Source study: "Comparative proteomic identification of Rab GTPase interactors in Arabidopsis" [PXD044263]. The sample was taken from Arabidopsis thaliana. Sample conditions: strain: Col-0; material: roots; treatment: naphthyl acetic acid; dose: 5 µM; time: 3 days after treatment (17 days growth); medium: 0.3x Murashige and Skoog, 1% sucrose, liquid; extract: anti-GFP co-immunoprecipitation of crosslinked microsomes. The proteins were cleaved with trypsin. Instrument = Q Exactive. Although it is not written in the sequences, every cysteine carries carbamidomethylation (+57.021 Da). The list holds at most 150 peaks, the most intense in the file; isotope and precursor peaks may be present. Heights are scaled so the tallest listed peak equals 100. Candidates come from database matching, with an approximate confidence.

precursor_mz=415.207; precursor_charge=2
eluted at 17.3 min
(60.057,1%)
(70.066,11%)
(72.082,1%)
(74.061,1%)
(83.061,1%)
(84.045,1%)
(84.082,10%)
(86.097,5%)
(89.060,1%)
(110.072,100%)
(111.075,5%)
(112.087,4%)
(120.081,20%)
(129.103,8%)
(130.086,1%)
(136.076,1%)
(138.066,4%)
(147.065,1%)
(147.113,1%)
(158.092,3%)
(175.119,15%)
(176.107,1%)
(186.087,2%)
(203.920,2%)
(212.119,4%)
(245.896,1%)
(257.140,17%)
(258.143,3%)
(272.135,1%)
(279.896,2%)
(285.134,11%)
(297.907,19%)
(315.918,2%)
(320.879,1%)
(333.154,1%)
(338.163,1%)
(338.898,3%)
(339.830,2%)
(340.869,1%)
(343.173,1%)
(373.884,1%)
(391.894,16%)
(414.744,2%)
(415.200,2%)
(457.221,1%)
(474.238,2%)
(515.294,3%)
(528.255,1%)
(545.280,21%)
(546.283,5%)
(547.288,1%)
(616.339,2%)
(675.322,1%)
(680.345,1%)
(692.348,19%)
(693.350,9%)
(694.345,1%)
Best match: HFANANR
Reliability: 0.99
Modified residues: none
Formula: C35H52N14O10
Monoisotopic mass: 828.3991 Da
Intensity explained: 68%
Cleavages seen: 4 of 6
Residues the ladder does not order: N4-N6
Explained peaks:
imm(H)	110.072
imm(H) M+1	111.075
imm(R-NH3)	112.087
imm(F)	120.081
y1-NH3	158.092
y1	175.119
internal AN	186.087
a2	257.140
a2 M+1	258.143
y2-NH3	272.135
b2	285.134
internal FAN	333.154
b3-H2O	338.163
y3-NH3	343.173
y4	474.238
y5-NH3	528.255
y5	545.280
y5 M+1	546.283
y5 M+2	547.288
y6-NH3	675.322
y6	692.348
y6 M+1	693.350